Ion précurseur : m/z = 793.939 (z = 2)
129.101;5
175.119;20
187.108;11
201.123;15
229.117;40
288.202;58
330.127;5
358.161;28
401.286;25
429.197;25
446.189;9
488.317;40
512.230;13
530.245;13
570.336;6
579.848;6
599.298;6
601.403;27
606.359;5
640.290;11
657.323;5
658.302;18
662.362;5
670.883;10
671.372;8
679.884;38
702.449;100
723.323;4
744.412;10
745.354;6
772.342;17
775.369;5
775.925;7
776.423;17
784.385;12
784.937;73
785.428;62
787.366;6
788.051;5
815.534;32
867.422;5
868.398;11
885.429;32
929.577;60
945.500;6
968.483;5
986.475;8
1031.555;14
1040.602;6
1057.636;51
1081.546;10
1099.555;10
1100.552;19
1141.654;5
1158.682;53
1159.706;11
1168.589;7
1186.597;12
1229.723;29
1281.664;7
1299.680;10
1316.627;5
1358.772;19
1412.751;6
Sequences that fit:
#1 VEEATQNITLSIIR - 99%
Formula: C68H119N19O24 | Calculated monoisotopic mass: 1585.8675 Da | Bond coverage: 13 of 13 | Measured neutral mass: 1585.863 Da | Order not shown by the fragments: none
Annotated peaks: y1 (175.119), a2 (201.123), b2 (229.117), y2 (288.202), int(EEA) (330.127), b3 (358.161), y3 (401.286), b4 (429.197), y4 (488.317), b5-H2O (512.230), b5 (530.245), y10++ (579.848), y5 (601.403), y11-H2O++ (606.359), b6-H2O (640.290), b6 (658.302), y12-H2O++ (670.883), y12-NH3++ (671.372), y12++ (679.884), y6 (702.449), y13++ (744.412), b7 (772.342), prec-H2O++ (784.937), prec-NH3++ (785.428), y7 (815.534), b8-H2O (867.422), b8-NH3 (868.398), b8 (885.429), y8 (929.577), b9 (986.475), y9-NH3 (1040.602), y9 (1057.636), b10-H2O (1081.546), b10 (1099.555), y10-NH3 (1141.654), y10 (1158.682), b11-H2O (1168.589), b11 (1186.597), y11 (1229.723), b12-H2O (1281.664), b12 (1299.680), y12 (1358.772), b13 (1412.751)

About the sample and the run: Recorded for this sample: run type: standard. Spectra were acquired by HCD fragmentation. Origin: chemical peptide synthesis.